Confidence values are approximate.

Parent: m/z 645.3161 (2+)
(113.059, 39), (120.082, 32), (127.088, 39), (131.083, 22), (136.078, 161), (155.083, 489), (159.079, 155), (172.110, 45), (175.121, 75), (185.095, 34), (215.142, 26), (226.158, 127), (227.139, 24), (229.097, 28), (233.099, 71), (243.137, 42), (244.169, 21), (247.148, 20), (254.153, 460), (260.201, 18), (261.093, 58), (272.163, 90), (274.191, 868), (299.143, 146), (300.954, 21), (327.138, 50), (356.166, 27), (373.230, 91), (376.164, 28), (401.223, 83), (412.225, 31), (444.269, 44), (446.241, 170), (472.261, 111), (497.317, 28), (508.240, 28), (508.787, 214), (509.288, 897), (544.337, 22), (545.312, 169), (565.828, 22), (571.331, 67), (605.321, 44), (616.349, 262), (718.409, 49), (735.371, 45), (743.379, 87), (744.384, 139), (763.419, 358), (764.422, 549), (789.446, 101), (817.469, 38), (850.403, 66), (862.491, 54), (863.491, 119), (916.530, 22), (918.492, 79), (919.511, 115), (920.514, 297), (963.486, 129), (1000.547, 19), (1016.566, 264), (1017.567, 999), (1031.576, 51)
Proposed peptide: YYLDNLMMAR (highly likely)
Modified residues: none; Monoisotopic mass: 1288.5944 Da; Error: +18.0 ppm; Intensity explained: 8%; Bonds covered: 5 of 9
Fragment annotation:
* 136.078 = imm. Y
* 175.121 = y1
* 299.143 = a2
* 327.138 = b2
* 412.225 = a3
* 508.240 = y4
* 735.371 = y6
* 850.403 = y7
* 963.486 = y8
Likely co-fragmented peptide: TGIPGVFAVGDVR, charge 2, m/z 644.36; its peaks: b2 159.079, b3 272.163, y2 274.191, y4 446.241, y5 545.312, y6 616.349, y7 763.419, y8 862.491, y9 919.511, y10 1016.566

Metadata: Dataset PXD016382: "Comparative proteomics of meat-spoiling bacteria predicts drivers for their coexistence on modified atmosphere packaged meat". Conditions of this sample: material: bacterial cells; medium: meat simulation medium; time: exponential growth phase. Proteolysis was carried out with trypsin. The peptide ions were fragmented by HCD; the mass spectrometer was Q Exactive HF-X.